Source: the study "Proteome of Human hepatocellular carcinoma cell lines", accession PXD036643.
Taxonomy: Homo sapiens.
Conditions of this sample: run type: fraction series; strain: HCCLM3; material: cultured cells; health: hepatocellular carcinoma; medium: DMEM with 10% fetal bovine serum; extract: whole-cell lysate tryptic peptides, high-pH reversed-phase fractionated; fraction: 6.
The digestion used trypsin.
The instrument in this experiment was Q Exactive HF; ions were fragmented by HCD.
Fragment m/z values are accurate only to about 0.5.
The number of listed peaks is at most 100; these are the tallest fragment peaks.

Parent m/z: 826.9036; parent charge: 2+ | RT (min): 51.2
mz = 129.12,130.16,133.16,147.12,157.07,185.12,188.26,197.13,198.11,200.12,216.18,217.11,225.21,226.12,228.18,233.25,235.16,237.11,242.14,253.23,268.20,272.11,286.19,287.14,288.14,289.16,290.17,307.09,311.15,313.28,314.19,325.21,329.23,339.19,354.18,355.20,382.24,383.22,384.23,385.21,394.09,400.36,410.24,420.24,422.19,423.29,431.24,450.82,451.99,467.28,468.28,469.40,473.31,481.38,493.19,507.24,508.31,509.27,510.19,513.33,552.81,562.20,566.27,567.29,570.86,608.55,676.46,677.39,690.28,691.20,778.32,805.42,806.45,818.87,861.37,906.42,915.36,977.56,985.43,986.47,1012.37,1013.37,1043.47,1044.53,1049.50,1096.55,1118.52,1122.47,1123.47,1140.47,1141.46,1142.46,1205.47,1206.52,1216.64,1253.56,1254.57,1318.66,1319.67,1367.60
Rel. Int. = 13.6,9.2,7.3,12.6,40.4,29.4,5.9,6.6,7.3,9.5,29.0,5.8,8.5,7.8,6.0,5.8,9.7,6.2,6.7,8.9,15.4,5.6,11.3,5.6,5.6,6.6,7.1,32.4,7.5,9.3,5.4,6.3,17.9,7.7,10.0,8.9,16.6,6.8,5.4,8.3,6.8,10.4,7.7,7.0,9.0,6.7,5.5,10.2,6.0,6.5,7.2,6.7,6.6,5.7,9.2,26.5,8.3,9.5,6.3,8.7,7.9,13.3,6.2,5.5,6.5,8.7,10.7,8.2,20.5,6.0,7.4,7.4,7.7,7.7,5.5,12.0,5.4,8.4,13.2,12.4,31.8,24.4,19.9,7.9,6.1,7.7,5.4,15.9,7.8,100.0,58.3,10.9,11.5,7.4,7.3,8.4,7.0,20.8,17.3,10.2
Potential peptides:
1. ALTNLPHTDFTLC[Carbamidomethyl]K plus a sodium ion in place of a proton (+21.982 Da), site not determined - 0.90
Source protein: Eukaryotic translation initiation factor 3 subunit K (EIF3K, Q9UBQ5)
Residues: 73-86
Species: Homo sapiens
Measured neutral mass: 1651.793 Da
Marked peaks: 147.12 is y1 | 307.09 is y2 | 420.24 is y3 | 805.42 is y6 | 906.42 is y7 | 1043.47 is y8 | 1140.47 is y9 | 570.86 is y9^2 | 1253.56 is y10 | 1367.60 is y11 | 185.12 is b2 | 286.19 is b3 | 400.36 is b4 | 513.33 is b5 | 985.43 is b9 | 493.19 is b9^2 | 129.12 is y1-H2O | 289.16 is y2-H2O | 290.17 is y2-NH3 | 1122.47 is y9-H2O | 268.20 is b3-H2O | 382.24 is b4-H2O | 1216.64 is b11-NH3 | 157.07 is a2 | 1318.66 is a12 | 1044.53 is y8+i | 1141.46 is y9+i | 1254.57 is y10+i